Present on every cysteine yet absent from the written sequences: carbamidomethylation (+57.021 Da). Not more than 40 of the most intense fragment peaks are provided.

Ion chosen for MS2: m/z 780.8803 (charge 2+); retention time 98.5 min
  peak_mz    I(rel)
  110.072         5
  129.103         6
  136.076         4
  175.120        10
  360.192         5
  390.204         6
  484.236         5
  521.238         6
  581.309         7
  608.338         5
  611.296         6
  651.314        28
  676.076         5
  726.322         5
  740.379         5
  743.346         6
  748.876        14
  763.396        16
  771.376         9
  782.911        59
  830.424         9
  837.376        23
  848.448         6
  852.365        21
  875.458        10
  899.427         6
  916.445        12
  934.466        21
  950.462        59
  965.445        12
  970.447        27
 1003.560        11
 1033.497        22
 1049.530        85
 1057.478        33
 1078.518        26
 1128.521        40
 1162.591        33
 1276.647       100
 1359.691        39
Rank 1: HM(+15.99)NIVLADAEEFR
Probability correct: 99%
Calculated mass: 1559.7402 Da; Precursor mass error: +3.7 ppm; Organism: Toxoplasma gondii; Stretches of unproven order: H1-M2, N3-I4, A7-D8, A9-F12
Fragment ions: 175.120 [y1], 651.314 [y5], 837.376 [y7], 950.462 [y8], 1049.530 [y9], 1276.647 [y11], 611.296 [b5], 1359.691 [y12-CH4SO], 748.876 [parent-CH4SO++], 110.072 [imm. H]

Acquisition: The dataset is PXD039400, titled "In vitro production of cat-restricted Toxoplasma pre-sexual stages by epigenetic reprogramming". Organisms in this study: Homo sapiens and Toxoplasma gondii RH. Infected human fibroblasts were lysed in cell lysis buffer. Proteins were stacked on a NuPAGE gel and digested in-gel with trypsin. NanoLC-MS/MS used a 200 cm µPAC column, a 360-min gradient and a Q Exactive HF. Recorded for this sample: strain: RH AP2XII-1 mAID / AP2XI-2 mAID; material: infected human foreskin fibroblast cells; genotype: AP2XII-1 and AP2XI-2 conditional double knockdown (auxin-inducible degron); treatment: indole-3-acetic acid (AP2 depletion); time: 48 h; medium: DMEM with 10% fetal bovine serum. Proteins were digested with trypsin. These spectra were measured on Q Exactive HF.